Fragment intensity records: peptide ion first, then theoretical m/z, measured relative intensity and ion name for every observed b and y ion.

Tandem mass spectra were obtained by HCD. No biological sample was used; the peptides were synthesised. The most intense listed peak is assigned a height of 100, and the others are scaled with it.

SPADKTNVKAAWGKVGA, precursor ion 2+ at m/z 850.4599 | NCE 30
185.092 14.6 (b2)
246.145 6.5 (y3)
256.129 15.5 (b3)
371.156 29.5 (b4)
374.240 12.3 (y4)
431.261 23.6 (y5)
499.251 23.3 (b5)
542.293 5.3 (b11^2)
600.299 11.5 (b6)
617.341 14.2 (y6)
635.333 7.2 (b12^2)
663.844 10.0 (b13^2)
665.385 17.4 (y13^2)
688.378 8.8 (y7)
714.342 8.3 (b7)
722.899 9.7 (y14^2)
727.891 74.3 (b14^2)
758.418 6.7 (y15^2)
759.415 13.4 (y8)
777.425 100.0 (b15^2)
805.936 24.9 (b16^2)
806.944 8.8 (y16^2)
813.410 22.8 (b8)
887.510 18.0 (y9)
941.505 7.1 (b9)
986.578 5.7 (y10)
1012.542 8.0 (b10)
1083.579 16.0 (b11)
1100.621 5.2 (y11)
1201.669 18.4 (y12)
1269.659 13.1 (b12)
1326.680 6.4 (b13)
1329.764 8.7 (y13)
1515.828 5.5 (y15)

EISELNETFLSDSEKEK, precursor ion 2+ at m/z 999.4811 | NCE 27
243.134 17.2 (b2)
276.155 12.9 (y2)
330.166 18.7 (b3)
404.250 14.8 (y3)
459.209 45.6 (b4)
572.293 15.7 (b5)
620.325 30.7 (y5)
686.336 6.0 (b6)
713.838 14.0 (y12^2)
735.352 21.3 (y6)
770.380 31.3 (y13^2)
815.378 15.8 (b7)
822.384 63.8 (y7)
878.418 100.0 (y15^2)
916.426 5.3 (b8)
934.960 15.8 (y16^2)
935.468 50.3 (y8)
1063.494 5.0 (b9)
1082.536 40.7 (y9)
1176.578 6.3 (b10)
1183.584 43.8 (y10)
1312.627 27.0 (y11)
1426.670 49.7 (y12)
1539.754 13.4 (y13)

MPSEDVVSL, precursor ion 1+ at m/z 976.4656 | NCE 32
229.101 10.6 (b2)
316.133 14.4 (b3)
445.175 18.1 (b4)
560.202 100.0 (b5)
659.271 91.6 (b6)
758.339 29.7 (b7)

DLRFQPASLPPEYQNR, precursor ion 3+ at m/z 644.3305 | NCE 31
175.119 1.7 (y1)
330.677 4.4 (b5^2)
379.203 5.0 (b6^2)
403.693 13.4 (y6^2)
414.722 3.7 (b7^2)
452.220 100.0 (y7^2)
458.238 8.3 (b8^2)
580.284 7.1 (y4)
660.346 17.4 (b5)
709.326 5.1 (y5)
806.379 40.9 (y6)
828.436 4.4 (b7)
903.432 66.6 (y7)
915.468 21.4 (b8)
1028.552 32.5 (b9)
1103.548 6.3 (y9)

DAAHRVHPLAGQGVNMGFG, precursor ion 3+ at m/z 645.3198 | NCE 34
187.071 13.2 (b2)
198.087 1.0 (b4^2)
223.108 45.5 (y2)
258.108 1.7 (b3)
280.129 9.6 (y3)
394.202 15.6 (b7^2)
395.167 1.7 (b4)
411.170 3.3 (y4)
442.728 8.3 (b8^2)
499.270 17.4 (b9^2)
525.213 1.3 (y5)
534.789 22.3 (b10^2)
551.268 9.0 (b5)
563.299 14.1 (b11^2)
627.329 34.8 (b12^2)
650.337 11.4 (b6)
655.839 100.0 (b13^2)
705.373 41.6 (b14^2)
762.395 97.8 (b15^2)
770.396 2.9 (y15^2)
787.396 64.2 (b7)
827.915 8.2 (b16^2)
856.426 23.9 (b17^2)
874.444 2.0 (y17^2)
997.533 7.6 (b9)
1068.570 9.0 (b10)
1125.591 4.7 (b11)